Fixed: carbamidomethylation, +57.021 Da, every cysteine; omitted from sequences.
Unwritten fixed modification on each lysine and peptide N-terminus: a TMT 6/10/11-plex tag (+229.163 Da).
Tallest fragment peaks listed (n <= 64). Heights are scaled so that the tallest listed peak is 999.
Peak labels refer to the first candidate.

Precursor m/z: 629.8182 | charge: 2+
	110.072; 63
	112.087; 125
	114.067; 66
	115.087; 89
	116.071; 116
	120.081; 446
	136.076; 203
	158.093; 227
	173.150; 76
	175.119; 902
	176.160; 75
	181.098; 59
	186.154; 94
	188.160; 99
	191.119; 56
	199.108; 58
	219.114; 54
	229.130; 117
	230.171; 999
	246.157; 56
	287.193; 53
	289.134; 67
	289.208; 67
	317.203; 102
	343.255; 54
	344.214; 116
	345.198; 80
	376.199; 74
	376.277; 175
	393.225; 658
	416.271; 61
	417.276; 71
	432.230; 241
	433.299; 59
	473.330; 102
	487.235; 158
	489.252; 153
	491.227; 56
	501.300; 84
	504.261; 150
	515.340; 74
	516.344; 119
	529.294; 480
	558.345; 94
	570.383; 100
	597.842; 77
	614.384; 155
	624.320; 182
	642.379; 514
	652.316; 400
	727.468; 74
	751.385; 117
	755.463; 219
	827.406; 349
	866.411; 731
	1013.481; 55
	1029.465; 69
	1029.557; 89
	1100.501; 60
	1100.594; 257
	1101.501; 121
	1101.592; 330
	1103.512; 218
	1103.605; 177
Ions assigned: 175.12 y1 +R | 246.16 y2 +A | 393.23 y3 +F | 827.41 y7 | 317.20 b1 +S | 432.23 b2 +D | 489.25 b3 +G | 652.32 b4 +Y | 751.39 b5 +V | 866.41 b6 +D | 1013.48 b7 +F | 158.09 y1-NH3 | 229.13 y2-NH3 | 376.20 y3-NH3 | 491.23 y4-NH3 | 289.21 a1 | 624.32 a4 | 191.12 int FA-CO | 219.11 int FA | 112.09 imm(R-NH3) | 120.08 imm(F) | 136.08 imm(Y) | 230.17 intact tag
ID: SDGYVDFAR [confident]
Modified residues: only the fixed ones
Elemental formula: C53[13C]4H84N13[15N]O18
Monoisotopic mass: 1257.6193 Da
Error: +2.1 ppm
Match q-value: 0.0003
Protein match: ER-retained PMA1-suppressing protein 1 (EPS1, P40557)
Residues: 281-289

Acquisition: The sample derives from Saccharomyces cerevisiae. The sample: strain: BY4743 (diploid); material: isolated nuclei. For digestion, trypsin was used. Data acquired on Q Exactive.